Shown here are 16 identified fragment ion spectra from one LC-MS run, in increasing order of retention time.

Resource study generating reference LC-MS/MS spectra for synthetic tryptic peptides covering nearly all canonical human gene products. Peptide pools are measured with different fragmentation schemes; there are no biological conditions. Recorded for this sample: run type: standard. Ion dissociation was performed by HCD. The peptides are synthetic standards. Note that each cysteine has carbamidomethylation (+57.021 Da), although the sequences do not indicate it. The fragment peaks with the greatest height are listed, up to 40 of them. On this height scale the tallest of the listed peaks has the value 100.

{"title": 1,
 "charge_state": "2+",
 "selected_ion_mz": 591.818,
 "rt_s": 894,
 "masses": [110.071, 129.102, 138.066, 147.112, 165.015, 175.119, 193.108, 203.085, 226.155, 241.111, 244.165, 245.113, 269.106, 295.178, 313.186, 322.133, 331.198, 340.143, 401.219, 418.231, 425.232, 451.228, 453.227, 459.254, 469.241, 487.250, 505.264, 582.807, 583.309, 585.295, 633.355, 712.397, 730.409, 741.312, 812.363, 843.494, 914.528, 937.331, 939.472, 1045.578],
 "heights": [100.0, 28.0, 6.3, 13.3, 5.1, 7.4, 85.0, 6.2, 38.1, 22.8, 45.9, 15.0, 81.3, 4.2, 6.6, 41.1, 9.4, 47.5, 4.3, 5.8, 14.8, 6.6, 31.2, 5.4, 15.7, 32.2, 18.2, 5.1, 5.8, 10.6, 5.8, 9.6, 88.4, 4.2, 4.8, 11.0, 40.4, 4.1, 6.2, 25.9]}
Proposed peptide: HMAIPKSSSPK
Probability correct: 99%
Formula: C51H87N15O15S
Calculated mass: 1181.6227 Da
Ion assignments:
ion	m/z
y1	147.112
y2	244.165
y3	331.198
y4	418.231
y5	505.264
y6	633.355
y7	730.409
y8	843.494
y9	914.528
y10	1045.578
b2	269.106
b3	340.143
b4	453.227
b9	939.472
y1-H2O	129.102
y2-H2O	226.155
y3-H2O	313.186
y5-H2O	487.250
y7-H2O	712.397
b3-H2O	322.133
a2	241.111
a4	425.232
parent-H2O++	582.807
parent-NH3++	583.309
int. MA	203.085
Imm-H	110.071

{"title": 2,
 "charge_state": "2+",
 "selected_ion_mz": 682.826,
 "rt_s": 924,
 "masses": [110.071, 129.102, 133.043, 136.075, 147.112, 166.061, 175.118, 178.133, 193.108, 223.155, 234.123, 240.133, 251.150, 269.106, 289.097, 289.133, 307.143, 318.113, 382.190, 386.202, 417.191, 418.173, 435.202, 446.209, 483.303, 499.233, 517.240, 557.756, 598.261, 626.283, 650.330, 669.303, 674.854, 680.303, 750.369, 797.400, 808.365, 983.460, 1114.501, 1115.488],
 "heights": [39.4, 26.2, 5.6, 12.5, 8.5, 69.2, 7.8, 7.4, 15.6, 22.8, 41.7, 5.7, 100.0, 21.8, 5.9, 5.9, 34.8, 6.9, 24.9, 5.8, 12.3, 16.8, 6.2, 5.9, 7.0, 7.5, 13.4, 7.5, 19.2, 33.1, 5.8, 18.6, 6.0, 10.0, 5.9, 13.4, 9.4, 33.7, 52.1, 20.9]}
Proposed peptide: IHMGEKAYQCK
Probability correct: 99%
Formula: C58H93N17O17S2
Calculated mass: 1363.6377 Da
Ion assignments:
ion	m/z
y1	147.112
y2	307.143
y3	435.202
y4	598.261
y5	669.303
y6	797.400
y8	983.460
y9	1114.501
y9++	557.756
y10++	626.283
b2	251.150
b3	382.190
y1-H2O	129.102
y2-H2O	289.133
y3-H2O	417.191
y3-NH3	418.173
a2	223.155
int. HM	269.106
int. QC	289.097
int. MGE	318.113
int. GEKA	386.202
int. MGEK	446.209
Imm-H	110.071
Imm-C(cam)	133.043
Imm-Y	136.075

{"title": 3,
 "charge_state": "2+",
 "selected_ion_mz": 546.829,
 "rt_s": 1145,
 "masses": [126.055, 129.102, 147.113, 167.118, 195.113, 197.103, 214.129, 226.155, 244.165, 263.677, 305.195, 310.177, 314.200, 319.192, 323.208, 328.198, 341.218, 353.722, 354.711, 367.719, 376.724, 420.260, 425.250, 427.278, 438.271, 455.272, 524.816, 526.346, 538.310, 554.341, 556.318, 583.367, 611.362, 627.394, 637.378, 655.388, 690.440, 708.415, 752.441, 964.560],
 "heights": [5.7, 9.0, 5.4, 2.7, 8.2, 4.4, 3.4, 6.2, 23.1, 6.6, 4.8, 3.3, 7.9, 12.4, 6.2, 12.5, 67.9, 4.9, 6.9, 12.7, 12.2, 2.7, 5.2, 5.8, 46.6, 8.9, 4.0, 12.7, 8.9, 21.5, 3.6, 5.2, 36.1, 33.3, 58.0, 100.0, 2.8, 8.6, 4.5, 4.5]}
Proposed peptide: GRAGLVTPPPK
Probability correct: 99%
Formula: C49H85N15O13
Calculated mass: 1091.6451 Da
Ion assignments:
ion	m/z
y1	147.113
y2	244.165
y3	341.218
y4	438.271
b2	214.129
b5	455.272
b6	554.341
b7	655.388
b7++	328.198
b8	752.441
b8++	376.724
b9++	425.250
y1-H2O	129.102
y2-H2O	226.155
y3-H2O	323.208
y4-H2O	420.260
b2-NH3	197.103
b7-H2O	637.378
b7-H2O++	319.192
b8-H2O++	367.719
a5	427.278
a6	526.346
a7	627.394
int. PP-CO	167.118
int. PP	195.113

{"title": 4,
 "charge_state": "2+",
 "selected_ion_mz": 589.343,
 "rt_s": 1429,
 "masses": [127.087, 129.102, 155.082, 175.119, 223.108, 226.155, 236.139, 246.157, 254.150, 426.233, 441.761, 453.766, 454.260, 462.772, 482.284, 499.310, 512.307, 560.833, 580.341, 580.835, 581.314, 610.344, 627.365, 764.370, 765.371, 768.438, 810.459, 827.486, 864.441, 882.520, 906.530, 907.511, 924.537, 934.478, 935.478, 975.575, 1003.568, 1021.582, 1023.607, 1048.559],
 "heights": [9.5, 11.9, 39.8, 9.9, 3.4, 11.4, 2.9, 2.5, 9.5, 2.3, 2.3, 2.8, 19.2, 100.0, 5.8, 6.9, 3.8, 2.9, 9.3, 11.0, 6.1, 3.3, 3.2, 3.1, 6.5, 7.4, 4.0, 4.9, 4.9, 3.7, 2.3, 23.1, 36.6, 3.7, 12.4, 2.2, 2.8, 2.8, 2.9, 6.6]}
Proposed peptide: GPVPSLQPRAR
Probability correct: 99%
Formula: C51H88N18O14
Calculated mass: 1176.6727 Da
Ion assignments:
ion	m/z
y1	175.119
y2	246.157
y4	499.310
y5	627.365
y7	827.486
y8	924.537
y8++	462.772
y9	1023.607
y9++	512.307
y10++	560.833
b2	155.082
b3	254.150
b10	1003.568
y4-NH3	482.284
y5-NH3	610.344
y7-NH3	810.459
y8-H2O	906.530
y8-NH3	907.511
y8-H2O++	453.766
y8-NH3++	454.260
b3-H2O	236.139
a2	127.087
a3	226.155
a10	975.575
parent-H2O++	580.341
parent-NH3++	580.835
int. PSLQ	426.233

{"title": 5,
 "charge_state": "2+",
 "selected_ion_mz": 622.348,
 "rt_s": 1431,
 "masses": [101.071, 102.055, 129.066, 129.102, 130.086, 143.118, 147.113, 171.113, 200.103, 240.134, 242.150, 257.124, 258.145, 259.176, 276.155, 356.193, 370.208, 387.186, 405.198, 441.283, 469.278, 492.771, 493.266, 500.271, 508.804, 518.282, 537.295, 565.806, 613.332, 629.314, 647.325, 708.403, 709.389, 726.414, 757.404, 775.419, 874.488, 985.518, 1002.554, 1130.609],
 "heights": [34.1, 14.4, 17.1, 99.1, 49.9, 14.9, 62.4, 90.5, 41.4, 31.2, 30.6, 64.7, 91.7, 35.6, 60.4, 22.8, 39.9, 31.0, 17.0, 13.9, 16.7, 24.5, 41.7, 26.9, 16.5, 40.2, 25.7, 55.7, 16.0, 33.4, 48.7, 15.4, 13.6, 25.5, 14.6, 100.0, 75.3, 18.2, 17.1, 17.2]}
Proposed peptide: LGAQVKELEEK
Probability correct: 99%
Formula: C54H94N14O19
Calculated mass: 1242.6820 Da
Ion assignments:
ion	m/z
y1	147.113
y2	276.155
y3	405.198
y4	518.282
y5	647.325
y6	775.419
y7	874.488
y8	1002.554
y9++	537.295
y10	1130.609
y10++	565.806
b2	171.113
b3	242.150
b4	370.208
b5	469.278
b7	726.414
y1-H2O	129.102
y1-NH3	130.086
y2-H2O	258.145
y3-H2O	387.186
y4-H2O	500.271
y5-H2O	629.314
y6-H2O	757.404
y8-NH3	985.518
y8-H2O++	492.771
y8-NH3++	493.266
b7-H2O	708.403
b7-NH3	709.389
a2	143.118
a5	441.283
int. GA	129.066
int. AQ	200.103
int. GAQ	257.124
int. GAQV	356.193
Imm-Q	101.071
Imm-E	102.055

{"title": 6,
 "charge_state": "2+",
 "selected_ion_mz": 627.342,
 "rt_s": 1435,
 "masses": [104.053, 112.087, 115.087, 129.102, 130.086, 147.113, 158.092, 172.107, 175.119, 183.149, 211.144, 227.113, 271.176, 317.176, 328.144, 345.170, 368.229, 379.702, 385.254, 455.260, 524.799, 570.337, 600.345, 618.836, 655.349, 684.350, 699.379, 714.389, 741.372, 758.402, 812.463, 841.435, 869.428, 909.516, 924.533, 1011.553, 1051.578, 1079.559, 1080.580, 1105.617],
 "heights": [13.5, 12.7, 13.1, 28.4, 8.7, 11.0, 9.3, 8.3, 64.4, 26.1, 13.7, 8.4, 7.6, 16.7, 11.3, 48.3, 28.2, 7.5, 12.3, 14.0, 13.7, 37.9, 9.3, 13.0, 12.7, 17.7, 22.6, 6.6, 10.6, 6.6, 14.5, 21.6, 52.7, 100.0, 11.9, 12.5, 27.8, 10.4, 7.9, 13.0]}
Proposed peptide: MGRPLEGQPLR
Probability correct: 99%
Formula: C53H92N18O15S
Calculated mass: 1252.6710 Da
Ion assignments:
ion	m/z
y1	175.119
y3	385.254
y5	570.337
y6	699.379
y7	812.463
y8	909.516
y8++	455.260
b3	345.170
b6	684.350
b7	741.372
b8	869.428
b10	1079.559
y1-NH3	158.092
y2-NH3	271.176
y3-NH3	368.229
y9-NH3++	524.799
y10-NH3	1105.617
b3-NH3	328.144
a3	317.176
a8	841.435
a10	1051.578
int. PL-CO	183.149
int. PL	211.144
Imm-M	104.053
Imm-R-NH3	112.087
Likely co-fragmented peptide: SRSPLNPSQLR (2+, m/z 627.85): y5 600.345, b6 655.349, y6 714.389, y8 924.533, y9 1011.553, b10 1080.580

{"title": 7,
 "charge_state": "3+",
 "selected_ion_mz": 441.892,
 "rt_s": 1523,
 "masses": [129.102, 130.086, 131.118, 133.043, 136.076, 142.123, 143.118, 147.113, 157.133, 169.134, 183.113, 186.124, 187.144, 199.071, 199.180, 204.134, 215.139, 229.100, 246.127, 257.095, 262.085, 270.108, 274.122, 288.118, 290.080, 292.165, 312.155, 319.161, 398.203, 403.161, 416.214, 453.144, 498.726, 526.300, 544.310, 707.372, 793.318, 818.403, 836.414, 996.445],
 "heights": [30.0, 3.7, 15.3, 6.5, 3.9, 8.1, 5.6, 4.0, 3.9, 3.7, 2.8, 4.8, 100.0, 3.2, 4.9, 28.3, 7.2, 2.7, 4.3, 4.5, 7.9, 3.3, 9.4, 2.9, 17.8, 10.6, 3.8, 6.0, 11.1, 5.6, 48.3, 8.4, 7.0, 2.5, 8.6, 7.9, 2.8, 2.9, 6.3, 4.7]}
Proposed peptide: TILCEYKPDGK
Probability correct: 99%
Formula: C58H94N14O19S
Calculated mass: 1322.6540 Da
Ion assignments:
ion	m/z
y1	147.113
y2	204.134
y3	319.161
y4	416.214
y5	544.310
y6	707.372
y7	836.414
y8	996.445
y8++	498.726
b2	215.139
y1-H2O	129.102
y1-NH3	130.086
y2-H2O	186.124
y4-H2O	398.203
y5-H2O	526.300
y7-H2O	818.403
a2	187.144
int. LC-CO	246.127
int. CE-CO	262.085
int. PDG	270.108
int. LC	274.122
int. CE	290.080
int. YK	292.165
int. LCE	403.161
int. CEY	453.144
Imm-C(cam)	133.043
Imm-Y	136.076

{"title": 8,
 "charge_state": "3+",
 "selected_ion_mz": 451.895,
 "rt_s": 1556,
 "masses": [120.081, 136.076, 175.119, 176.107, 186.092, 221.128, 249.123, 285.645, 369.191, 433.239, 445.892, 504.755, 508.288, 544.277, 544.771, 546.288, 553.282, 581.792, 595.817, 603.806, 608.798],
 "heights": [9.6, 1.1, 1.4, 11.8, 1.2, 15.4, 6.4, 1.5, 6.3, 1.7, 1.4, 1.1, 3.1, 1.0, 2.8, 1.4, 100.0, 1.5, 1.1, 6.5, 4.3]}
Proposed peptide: FTPRSPCGLYR
Probability correct: 99%
Formula: C60H92N18O16S
Calculated mass: 1352.6659 Da
Ion assignments:
ion	m/z
y1	175.119
y4	508.288
y8++	504.755
y9++	553.282
y9+++	369.191
y10++	603.806
b2	249.123
y9-H2O++	544.277
y9-NH3++	544.771
a2	221.128
parent-H2O+++	445.892
Imm-F	120.081
Imm-Y	136.076

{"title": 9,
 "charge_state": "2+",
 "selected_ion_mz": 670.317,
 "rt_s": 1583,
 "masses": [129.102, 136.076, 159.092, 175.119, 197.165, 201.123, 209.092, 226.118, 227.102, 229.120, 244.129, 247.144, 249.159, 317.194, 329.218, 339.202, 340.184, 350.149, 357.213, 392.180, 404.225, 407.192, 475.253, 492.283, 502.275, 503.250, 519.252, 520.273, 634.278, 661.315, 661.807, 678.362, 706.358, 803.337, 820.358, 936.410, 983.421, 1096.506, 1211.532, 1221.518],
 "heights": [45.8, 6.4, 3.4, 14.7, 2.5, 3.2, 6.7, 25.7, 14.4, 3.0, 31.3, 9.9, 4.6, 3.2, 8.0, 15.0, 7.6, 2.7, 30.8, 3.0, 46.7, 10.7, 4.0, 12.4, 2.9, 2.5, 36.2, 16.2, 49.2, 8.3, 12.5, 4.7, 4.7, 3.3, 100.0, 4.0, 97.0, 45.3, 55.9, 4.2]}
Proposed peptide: KDIYWDDSAAR
Probability correct: 99%
Formula: C59H86N16O20
Calculated mass: 1338.6204 Da
Ion assignments:
ion	m/z
y1	175.119
y3	317.194
y4	404.225
y5	519.252
y6	634.278
y7	820.358
y8	983.421
y9	1096.506
y10	1211.532
b2	244.129
b3	357.213
b4	520.273
b5	706.358
b7	936.410
y7-NH3	803.337
b2-H2O	226.118
b2-NH3	227.102
b3-H2O	339.202
b3-NH3	340.184
b4-NH3	503.250
a3	329.218
a4	492.283
a5	678.362
parent-H2O++	661.315
parent-NH3++	661.807
int. DI-CO	201.123
int. DI	229.120
int. YW	350.149
int. DIY	392.180
Imm-Y	136.076
Imm-W	159.092

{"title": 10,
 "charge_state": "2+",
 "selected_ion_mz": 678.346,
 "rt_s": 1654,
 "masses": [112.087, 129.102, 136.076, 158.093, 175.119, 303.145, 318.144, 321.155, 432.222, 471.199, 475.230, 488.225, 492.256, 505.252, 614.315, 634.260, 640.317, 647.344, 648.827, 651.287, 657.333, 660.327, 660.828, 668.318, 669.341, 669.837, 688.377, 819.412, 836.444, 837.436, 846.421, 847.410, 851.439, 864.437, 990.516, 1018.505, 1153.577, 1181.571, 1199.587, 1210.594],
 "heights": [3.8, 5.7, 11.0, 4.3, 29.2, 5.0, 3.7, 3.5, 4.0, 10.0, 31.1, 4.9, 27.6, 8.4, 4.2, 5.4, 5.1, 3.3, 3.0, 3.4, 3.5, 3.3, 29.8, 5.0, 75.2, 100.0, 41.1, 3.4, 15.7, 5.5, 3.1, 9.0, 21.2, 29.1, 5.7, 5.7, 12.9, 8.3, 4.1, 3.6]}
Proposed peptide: QGYRYPVPGYR
Probability correct: 99%
Formula: C63H90N18O16
Calculated mass: 1354.6782 Da
Ion assignments:
ion	m/z
y1	175.119
y4	492.256
y6	688.377
y7	851.439
y10++	614.315
b4	505.252
b5	668.318
b7	864.437
b9	1018.505
b10	1181.571
y4-NH3	475.230
y8-NH3	990.516
y9-NH3	1153.577
y10-NH3	1210.594
b4-NH3	488.225
b5-NH3	651.287
b7-H2O	846.421
b7-NH3	847.410
a2	158.093
a3	321.155
a5	640.317
a7	836.444
parent-H2O++	669.341
parent-NH3++	669.837
int. PGY	318.144
Imm-R-NH3	112.087
Imm-Y	136.076

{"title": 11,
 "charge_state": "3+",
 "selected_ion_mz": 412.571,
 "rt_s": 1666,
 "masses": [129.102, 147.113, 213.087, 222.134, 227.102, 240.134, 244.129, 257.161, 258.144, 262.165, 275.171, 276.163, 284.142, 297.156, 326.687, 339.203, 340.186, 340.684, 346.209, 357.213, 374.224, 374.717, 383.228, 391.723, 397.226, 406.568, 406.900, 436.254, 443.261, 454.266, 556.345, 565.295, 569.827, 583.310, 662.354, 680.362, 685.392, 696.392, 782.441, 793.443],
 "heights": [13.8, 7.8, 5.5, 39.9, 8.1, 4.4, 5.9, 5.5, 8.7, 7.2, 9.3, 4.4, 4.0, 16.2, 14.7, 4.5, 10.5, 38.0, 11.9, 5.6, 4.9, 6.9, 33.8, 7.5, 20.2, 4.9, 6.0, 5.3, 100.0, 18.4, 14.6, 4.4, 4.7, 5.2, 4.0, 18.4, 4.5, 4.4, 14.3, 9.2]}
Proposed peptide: PDKLPELPAQK
Probability correct: 99%
Formula: C56H94N14O17
Calculated mass: 1234.6921 Da
Ion assignments:
ion	m/z
y1	147.113
y2	275.171
y3	346.209
y4	443.261
y4++	222.134
y5	556.345
y6	685.392
y7	782.441
y7++	391.723
y10++	569.827
b2	213.087
b4	454.266
b5++	276.163
b6	680.362
b6++	340.684
b7	793.443
b7++	397.226
y1-H2O	129.102
y2-H2O	257.161
y2-NH3	258.144
b4-H2O	436.254
b6-H2O	662.354
parent-H2O+++	406.568
parent-NH3+++	406.900
int. PE	227.102
int. DK	244.129
int. PAQ	297.156
int. LPE	340.186
int. DKL	357.213

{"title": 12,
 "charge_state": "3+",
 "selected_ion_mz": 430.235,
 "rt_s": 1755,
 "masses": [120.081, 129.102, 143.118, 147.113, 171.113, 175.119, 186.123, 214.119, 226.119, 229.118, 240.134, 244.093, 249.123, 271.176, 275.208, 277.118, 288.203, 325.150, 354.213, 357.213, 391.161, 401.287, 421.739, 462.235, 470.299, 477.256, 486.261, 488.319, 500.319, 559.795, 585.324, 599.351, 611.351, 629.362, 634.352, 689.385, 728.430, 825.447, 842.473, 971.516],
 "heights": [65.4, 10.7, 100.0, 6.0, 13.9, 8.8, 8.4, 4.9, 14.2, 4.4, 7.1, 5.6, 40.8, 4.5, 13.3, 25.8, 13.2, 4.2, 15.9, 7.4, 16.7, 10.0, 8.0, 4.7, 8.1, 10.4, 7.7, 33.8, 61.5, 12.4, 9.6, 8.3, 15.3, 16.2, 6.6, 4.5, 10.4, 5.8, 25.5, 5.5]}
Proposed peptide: GLFENVEPQKK
Probability correct: 99%
Formula: C58H93N15O18
Calculated mass: 1287.6823 Da
Ion assignments:
ion	m/z
y1	147.113
y2	275.208
y4	500.319
y5	629.362
y6	728.430
y7	842.473
y7++	421.739
y8	971.516
y8++	486.261
y9++	559.795
b2	171.113
y1-H2O	129.102
y5-H2O	611.351
y7-NH3	825.447
y8-H2O++	477.256
a2	143.118
int. NV-CO	186.123
int. NV	214.119
int. PQ	226.119
int. VE	229.118
int. EN	244.093
int. FE-CO	249.123
int. FE	277.118
int. PQK	354.213
int. FEN	391.161
Imm-F	120.081
Likely co-fragmented peptide: KEVLDSQSIIR (3+, m/z 429.91): y1 175.119, y2 288.203, b3 357.213, y3 401.287, b4 470.299, y4 488.319, b5 585.324

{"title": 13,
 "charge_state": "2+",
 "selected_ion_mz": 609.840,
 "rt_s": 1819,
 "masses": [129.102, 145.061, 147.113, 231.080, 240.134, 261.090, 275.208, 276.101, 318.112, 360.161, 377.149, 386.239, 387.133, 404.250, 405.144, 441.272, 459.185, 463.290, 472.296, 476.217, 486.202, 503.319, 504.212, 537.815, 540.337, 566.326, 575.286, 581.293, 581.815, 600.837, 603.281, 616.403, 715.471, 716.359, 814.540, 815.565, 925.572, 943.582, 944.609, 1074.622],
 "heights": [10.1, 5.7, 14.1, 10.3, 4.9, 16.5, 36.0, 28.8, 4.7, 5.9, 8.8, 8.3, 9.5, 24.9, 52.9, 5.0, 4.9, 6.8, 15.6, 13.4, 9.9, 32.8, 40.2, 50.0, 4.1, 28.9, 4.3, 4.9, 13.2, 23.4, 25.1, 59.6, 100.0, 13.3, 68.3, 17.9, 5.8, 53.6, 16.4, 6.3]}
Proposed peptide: SGMEVVLVEKK
Probability correct: 99%
Formula: C53H95N13O17S
Calculated mass: 1217.6690 Da
Ion assignments:
ion	m/z
y1	147.113
y2	275.208
y3	404.250
y4	503.319
y5	616.403
y6	715.471
y7	814.540
y8	943.582
y8++	472.296
y9	1074.622
y9++	537.815
y10++	566.326
b2	145.061
b3	276.101
b4	405.144
b5	504.212
b6	603.281
b7	716.359
y1-H2O	129.102
y3-H2O	386.239
y8-H2O	925.572
y8-H2O++	463.290
b4-H2O	387.133
b5-H2O	486.202
a4	377.149
a5	476.217
a6	575.286
parent-H2O++	600.837
int. ME	261.090
int. GME	318.112
int. MEV	360.161
int. EVVL	441.272

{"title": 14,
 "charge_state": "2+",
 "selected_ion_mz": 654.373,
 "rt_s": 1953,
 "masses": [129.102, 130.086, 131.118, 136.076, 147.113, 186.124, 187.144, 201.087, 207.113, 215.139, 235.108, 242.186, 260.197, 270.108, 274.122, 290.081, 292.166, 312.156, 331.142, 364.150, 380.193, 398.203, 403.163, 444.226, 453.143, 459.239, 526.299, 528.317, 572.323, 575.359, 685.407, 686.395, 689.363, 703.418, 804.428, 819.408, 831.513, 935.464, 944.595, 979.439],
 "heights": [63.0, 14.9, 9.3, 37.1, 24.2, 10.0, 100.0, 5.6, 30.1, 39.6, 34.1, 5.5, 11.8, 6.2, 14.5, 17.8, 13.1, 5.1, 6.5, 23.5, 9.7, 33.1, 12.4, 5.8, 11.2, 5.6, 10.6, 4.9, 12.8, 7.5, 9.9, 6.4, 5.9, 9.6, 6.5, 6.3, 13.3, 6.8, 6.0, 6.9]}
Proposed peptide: YAEIKQAMLIK
Probability correct: 99%
Formula: C60H102N14O16S
Calculated mass: 1306.7319 Da
Ion assignments:
ion	m/z
y1	147.113
y2	260.197
y5	575.359
y6	703.418
y7	831.513
y8	944.595
b2	235.108
b3	364.150
b7	804.428
b8	935.464
y1-H2O	129.102
y1-NH3	130.086
y2-H2O	242.186
y6-NH3	686.395
y9-H2O++	528.317
a2	207.113
int. QAM	331.142
int. QAML	444.226
int. KQAM	459.239
Imm-Y	136.076

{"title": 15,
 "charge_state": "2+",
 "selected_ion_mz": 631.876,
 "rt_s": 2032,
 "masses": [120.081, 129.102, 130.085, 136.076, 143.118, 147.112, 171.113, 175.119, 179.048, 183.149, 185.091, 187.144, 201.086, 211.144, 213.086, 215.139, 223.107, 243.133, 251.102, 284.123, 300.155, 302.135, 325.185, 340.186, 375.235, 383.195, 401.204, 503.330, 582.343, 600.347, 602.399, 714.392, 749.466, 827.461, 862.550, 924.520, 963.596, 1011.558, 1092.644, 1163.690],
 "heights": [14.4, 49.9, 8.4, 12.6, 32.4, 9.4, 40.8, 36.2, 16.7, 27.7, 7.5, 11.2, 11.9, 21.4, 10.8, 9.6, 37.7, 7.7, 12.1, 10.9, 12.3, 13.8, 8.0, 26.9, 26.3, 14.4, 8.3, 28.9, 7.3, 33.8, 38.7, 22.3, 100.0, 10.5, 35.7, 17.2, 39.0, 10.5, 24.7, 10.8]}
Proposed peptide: VAETIFVKVTR
Probability correct: 99%
Formula: C58H99N15O16
Calculated mass: 1261.7394 Da
Ion assignments:
ion	m/z
y1	175.119
y3	375.235
y4	503.330
y5	602.399
y6	749.466
y7	862.550
y8	963.596
y9	1092.644
y10++	582.343
b2	171.113
b3	300.155
b4	401.204
b4-H2O	383.195
a2	143.118
int. TI-CO	187.144
int. AE	201.086
int. TI	215.139
int. AET-H2O	284.123
int. AET	302.135
Imm-F	120.081

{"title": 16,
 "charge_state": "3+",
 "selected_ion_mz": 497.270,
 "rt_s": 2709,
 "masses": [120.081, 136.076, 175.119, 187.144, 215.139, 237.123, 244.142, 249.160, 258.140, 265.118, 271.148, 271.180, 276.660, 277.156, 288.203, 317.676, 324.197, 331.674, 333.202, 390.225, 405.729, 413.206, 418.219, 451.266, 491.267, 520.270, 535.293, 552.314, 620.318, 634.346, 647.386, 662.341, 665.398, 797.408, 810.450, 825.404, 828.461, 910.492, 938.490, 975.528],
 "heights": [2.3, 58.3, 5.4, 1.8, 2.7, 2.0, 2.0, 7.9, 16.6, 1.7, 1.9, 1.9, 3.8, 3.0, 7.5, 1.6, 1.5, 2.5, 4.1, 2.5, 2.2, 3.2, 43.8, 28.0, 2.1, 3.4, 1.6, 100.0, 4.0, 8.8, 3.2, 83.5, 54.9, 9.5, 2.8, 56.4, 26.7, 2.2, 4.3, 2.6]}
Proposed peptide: RNFPFYITYIR
Probability correct: 99%
Formula: C73H104N18O16
Calculated mass: 1488.7878 Da
Ion assignments:
ion	m/z
y1	175.119
y2	288.203
y3	451.266
y4	552.314
y4++	276.660
y5	665.398
y5++	333.202
y6	828.461
y7	975.528
b2	271.148
b3	418.219
b4++	258.140
b5	662.341
b5++	331.674
b6	825.404
b6++	413.206
b7	938.490
b8++	520.270
y2-NH3	271.180
y5-H2O	647.386
y5-H2O++	324.197
y6-H2O	810.450
y6-H2O++	405.729
a3	390.225
a5	634.346
a6	797.408
a7	910.492
parent-H2O+++	491.267
int. IT-CO	187.144
int. IT	215.139
int. TY-CO	237.123
int. YI-CO	249.160
int. TY	265.118
int. YI	277.156
Imm-F	120.081
Imm-Y	136.076